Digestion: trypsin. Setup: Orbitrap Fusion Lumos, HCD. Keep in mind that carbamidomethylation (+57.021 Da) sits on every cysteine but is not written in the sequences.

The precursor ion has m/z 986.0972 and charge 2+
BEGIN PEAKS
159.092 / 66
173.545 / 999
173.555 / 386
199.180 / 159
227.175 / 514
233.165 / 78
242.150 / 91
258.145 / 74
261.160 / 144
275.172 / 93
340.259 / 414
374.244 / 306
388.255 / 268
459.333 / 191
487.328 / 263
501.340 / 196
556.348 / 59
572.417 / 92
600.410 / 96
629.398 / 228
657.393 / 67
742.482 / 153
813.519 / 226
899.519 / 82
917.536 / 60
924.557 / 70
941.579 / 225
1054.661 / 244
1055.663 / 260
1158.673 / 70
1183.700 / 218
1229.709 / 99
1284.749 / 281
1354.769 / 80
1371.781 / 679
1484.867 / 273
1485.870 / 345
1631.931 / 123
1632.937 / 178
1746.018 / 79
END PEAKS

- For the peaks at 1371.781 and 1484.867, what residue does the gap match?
  The gap comes to 113.086. The residue that fits is leucine or isoleucine (L/I), residue mass 113.084.

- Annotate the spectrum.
  275.17 is y2 +QK, 388.26 is y3 +L, 501.34 is y4 +I, 629.40 is y5 +Q, 742.48 is y6 +L, 813.52 is y7 +A, 941.58 is y8 +Q, 1054.66 is y9 +L, 1183.70 is y10 +E, 1284.75 is y11 +T, 1371.78 is y12 +S, 1484.87 is y13 +L, 1631.93 is y14 +F, 227.18 is b2 +LL, 340.26 is b3 +L, 487.33 is b4 +F, 600.41 is b5 +L, 917.54 is b8 +STE, 1158.67 is b10 +LQ, 1229.71 is b11 +A, 258.15 is y2-NH3, 924.56 is y8-NH3, 1354.77 is y12-NH3, 899.52 is b8-H2O, 199.18 is a2, 459.33 is a4, 572.42 is a5, 233.17 is internal-LF-CO, 242.15 is internal-LQ, 261.16 is internal-LF, 374.24 is internal-LLF, 1055.66 is y9 13C, 1485.87 is y13 13C, 1632.94 is y14 13C

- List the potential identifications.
  LLLFLSTELQALQILQK
Estimated probability: 0.99
Could also be: nothing close

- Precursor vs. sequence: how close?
  Calc. m/z 986.0981, error -0.9 ppm.

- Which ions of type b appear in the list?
  b2, b3, b4, b5, b8, b10 and b11.